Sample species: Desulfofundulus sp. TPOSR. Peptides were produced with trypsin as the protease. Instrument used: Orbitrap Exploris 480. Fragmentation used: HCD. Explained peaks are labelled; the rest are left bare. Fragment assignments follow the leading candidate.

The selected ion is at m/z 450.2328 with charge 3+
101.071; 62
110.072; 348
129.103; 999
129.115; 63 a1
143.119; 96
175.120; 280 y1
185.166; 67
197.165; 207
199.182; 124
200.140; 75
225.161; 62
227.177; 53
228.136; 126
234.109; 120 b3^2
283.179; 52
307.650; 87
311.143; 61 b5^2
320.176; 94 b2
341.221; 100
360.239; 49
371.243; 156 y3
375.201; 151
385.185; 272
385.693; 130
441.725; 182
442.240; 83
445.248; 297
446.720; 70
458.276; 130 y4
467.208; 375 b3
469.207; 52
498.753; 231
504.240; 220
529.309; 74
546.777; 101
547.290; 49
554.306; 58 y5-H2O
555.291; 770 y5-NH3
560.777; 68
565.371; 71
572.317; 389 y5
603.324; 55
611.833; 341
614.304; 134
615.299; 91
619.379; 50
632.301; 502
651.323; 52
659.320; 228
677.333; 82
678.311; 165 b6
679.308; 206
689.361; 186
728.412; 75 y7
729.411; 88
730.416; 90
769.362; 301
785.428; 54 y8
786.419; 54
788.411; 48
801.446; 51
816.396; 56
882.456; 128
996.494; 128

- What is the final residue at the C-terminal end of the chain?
  R = arginine.

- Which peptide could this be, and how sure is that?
  RYM(+15.99)PGGVNSPVR
Conf.: 99%
Next best: -
Another precursor seems to contribute: KILNLHQEAER, charge 3, m/z 450.92; its peaks: y3 375.201, y5 632.301, y6 769.362, y7 882.456, y8 996.494